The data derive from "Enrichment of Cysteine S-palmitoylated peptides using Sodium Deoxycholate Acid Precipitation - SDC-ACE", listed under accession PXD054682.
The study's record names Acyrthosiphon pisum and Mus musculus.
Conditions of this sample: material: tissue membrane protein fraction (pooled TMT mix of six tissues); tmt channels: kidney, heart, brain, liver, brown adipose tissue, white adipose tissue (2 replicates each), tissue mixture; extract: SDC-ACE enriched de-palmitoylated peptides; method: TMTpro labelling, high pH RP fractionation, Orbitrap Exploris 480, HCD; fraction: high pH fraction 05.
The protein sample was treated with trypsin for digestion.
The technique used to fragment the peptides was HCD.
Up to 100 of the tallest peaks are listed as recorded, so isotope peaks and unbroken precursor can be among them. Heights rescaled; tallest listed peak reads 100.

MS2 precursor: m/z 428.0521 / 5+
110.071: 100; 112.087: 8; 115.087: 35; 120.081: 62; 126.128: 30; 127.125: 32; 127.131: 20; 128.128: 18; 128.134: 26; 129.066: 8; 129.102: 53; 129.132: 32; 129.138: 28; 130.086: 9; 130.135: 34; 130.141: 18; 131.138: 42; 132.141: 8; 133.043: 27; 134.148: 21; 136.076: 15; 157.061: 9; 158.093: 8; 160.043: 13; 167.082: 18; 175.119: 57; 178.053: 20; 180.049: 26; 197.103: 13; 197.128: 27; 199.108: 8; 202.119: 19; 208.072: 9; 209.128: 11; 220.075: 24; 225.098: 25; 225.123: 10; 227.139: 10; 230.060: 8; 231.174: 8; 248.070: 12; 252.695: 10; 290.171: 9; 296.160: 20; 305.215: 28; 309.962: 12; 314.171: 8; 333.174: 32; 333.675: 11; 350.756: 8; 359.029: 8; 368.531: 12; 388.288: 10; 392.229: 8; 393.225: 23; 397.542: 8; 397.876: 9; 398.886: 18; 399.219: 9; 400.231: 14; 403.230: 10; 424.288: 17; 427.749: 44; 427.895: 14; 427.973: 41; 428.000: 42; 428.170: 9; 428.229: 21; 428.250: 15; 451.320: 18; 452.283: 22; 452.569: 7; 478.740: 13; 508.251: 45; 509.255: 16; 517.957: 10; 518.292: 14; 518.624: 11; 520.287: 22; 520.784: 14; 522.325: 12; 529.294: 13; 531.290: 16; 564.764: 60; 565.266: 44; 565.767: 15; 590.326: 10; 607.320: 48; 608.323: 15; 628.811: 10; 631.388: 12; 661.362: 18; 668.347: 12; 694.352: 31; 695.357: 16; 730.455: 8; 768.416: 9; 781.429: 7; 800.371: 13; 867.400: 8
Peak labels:
m/z 175.12: y1
m/z 403.23: y3
m/z 202.12: y3++
m/z 531.29: y4
m/z 668.35: y5
m/z 781.43: y6
m/z 158.09: y1-NH3
m/z 110.07: immonium H
m/z 112.09: immonium R-NH3
m/z 305.22: intact tag
m/z 126.13: reporter ion
m/z 127.13: reporter ion
m/z 127.13: reporter ion
m/z 128.13: reporter ion
m/z 128.13: reporter ion
m/z 129.13: reporter ion
m/z 129.14: reporter ion
m/z 130.14: reporter ion
m/z 130.14: reporter ion
m/z 131.14: reporter ion
m/z 132.14: reporter ion
m/z 134.15: reporter ion
Best match: QRLK[TMTpro]SHTTVIHQLDR - very likely
Formula: C86[13C]7H159N29[15N]2O26 | Calculated mass: 2135.2248 Da | Precursor mass error: -0.3 ppm | Explained intensity: 29% | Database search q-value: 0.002 | Protein match: LETM1 domain-containing protein 1 (Letmd1, Q924L1) | Species: Mus musculus | Order not fixed by the main ion series: Q1-V9, L13-D14